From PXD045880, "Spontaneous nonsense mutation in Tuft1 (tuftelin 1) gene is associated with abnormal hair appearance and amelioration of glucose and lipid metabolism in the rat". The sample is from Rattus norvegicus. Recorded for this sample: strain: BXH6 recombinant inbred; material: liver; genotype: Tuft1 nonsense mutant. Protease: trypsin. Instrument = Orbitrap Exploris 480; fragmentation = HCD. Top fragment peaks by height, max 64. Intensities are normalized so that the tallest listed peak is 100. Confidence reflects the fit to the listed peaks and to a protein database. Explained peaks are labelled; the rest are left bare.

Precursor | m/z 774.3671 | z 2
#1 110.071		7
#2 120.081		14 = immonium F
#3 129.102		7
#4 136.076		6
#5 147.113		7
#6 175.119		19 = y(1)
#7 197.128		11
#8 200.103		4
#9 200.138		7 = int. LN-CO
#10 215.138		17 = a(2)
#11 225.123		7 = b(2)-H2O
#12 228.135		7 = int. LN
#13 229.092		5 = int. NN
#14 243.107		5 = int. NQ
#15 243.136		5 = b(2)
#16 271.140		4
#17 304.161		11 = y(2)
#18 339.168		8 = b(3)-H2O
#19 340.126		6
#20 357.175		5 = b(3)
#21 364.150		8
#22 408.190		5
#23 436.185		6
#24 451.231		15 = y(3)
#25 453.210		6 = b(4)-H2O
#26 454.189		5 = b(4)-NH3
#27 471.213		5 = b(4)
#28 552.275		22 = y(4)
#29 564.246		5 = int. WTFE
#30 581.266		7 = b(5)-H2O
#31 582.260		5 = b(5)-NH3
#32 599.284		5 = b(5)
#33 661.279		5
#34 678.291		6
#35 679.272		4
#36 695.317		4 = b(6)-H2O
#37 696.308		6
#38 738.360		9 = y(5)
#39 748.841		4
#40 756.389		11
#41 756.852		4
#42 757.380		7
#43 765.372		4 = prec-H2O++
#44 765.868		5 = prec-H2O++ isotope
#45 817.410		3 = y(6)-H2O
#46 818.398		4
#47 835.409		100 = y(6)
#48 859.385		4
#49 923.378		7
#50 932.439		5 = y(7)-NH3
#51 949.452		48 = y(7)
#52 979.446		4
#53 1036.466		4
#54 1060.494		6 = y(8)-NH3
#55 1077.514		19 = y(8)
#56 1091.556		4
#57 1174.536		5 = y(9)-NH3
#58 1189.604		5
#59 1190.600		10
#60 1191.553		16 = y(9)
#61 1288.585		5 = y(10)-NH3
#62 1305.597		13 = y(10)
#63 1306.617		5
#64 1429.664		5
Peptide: ELNNQNPWTFER
Match probability: 99%
Modified residues: none | Formula: C68H98N20O22 | Calculated monoisotopic mass: 1546.7165 Da | Share of listed intensity explained: 72% | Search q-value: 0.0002 | From protein: Large ribosomal subunit protein uL16m (Mrpl16, Q5M818) | Residues: 206-217 | Taxon: Rattus norvegicus | Observed mass: 1546.720 Da | Stretches of unproven order: E1-L2